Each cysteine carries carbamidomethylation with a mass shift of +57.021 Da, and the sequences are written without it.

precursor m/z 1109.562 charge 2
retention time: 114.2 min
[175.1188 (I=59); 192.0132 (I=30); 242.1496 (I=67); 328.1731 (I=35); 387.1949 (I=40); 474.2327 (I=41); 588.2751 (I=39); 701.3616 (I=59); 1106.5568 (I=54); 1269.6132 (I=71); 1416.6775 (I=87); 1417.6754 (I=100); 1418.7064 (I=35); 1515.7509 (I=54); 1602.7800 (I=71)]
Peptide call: GLALNFSVFYYEILNSPDR (confidence 99%)
Formula: C104H152N24O30 | Explained intensity: 88% | Species: Homo sapiens | Measured neutral mass: 2217.109 Da | Specificity: one end was not made by the enzyme
Peak labels:
[175.1188 (I=59) y1; 192.0132 (I=30) none; 242.1496 (I=67) b3; 328.1731 (I=35) none; 387.1949 (I=40) y3; 474.2327 (I=41) y4; 588.2751 (I=39) y5; 701.3616 (I=59) y6; 1106.5568 (I=54) y9; 1269.6132 (I=71) y10; 1416.6775 (I=87) y11; 1417.6754 (I=100) y11 13C; 1418.7064 (I=35) none; 1515.7509 (I=54) y12; 1602.7800 (I=71) y13]

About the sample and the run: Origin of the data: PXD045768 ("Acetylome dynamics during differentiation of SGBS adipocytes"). Material from Homo sapiens was analysed. Sample details: strain: SGBS; material: differentiating adipocytes (cells); treatment: adipogenic differentiation; extract: acetyl-lysine immunoaffinity enriched peptides. Proteins were proteolysed with trypsin. MS used: Q Exactive HF.